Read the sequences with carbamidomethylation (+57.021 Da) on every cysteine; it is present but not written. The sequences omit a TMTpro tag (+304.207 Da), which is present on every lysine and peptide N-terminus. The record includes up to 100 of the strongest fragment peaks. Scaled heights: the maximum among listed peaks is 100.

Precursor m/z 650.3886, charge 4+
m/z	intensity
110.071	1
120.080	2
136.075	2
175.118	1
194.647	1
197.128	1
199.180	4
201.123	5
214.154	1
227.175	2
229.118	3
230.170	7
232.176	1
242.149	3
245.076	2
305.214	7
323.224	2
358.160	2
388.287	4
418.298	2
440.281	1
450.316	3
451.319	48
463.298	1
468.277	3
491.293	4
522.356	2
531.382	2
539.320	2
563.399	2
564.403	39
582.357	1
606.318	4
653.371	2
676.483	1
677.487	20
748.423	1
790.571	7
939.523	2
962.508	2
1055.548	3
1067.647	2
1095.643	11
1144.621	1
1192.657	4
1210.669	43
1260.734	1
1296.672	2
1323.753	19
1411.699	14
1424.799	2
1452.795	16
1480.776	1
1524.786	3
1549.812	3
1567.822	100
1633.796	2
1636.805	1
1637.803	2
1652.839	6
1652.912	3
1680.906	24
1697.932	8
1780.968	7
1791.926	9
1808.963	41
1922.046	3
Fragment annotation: 451.319 -> y1 +K; 564.403 -> y2 +I; 677.487 -> y3 +L; 790.571 -> y4 +I; 491.293 -> b1 +W; 606.318 -> b2 +D; 1095.643 -> b4 +GK; 1210.669 -> b5 +D; 1323.753 -> b6 +L; 1452.795 -> b7 +E; 1567.822 -> b8 +D; 1680.906 -> b9 +L; 1808.963 -> b10 +Q; 1922.046 -> b11 +I; 539.320 -> b4-H2O 2+; 1192.657 -> b5-H2O; 653.371 -> b6-H2O 2+; 1549.812 -> b8-H2O; 1791.926 -> b10-NH3; 463.298 -> a1; 1067.647 -> a4; 1424.799 -> a7; 1652.912 -> a9; 1780.968 -> a10; 199.180 -> int. IL-CO; 201.123 -> int. DL-CO; 214.154 -> int. LQ-CO; 227.175 -> int. IL; 229.118 -> int. DL; 242.149 -> int. LQ; 245.076 -> int. ED; 358.160 -> int. DLE; 305.214 -> tag ion
Sequences that fit:
* WDGKDLEDLQILIK (near certain)
Mass error: +0.1 ppm
Share of listed intensity explained: 83%
Protein: Aconitate hydratase, mitochondrial (Aco2, Q99KI0)
Protein positions: 574-587
Neutral mass: 2597.525 Da
Order not shown by the fragments: G3-K4

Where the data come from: This one is from Mus musculus. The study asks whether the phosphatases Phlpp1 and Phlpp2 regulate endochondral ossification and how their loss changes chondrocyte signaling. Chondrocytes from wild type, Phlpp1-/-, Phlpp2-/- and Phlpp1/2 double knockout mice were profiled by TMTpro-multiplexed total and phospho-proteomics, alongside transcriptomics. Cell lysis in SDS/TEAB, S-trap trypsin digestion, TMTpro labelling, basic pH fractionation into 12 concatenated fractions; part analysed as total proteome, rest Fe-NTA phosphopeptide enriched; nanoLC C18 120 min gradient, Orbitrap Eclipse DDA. Peptides were generated by digestion with trypsin.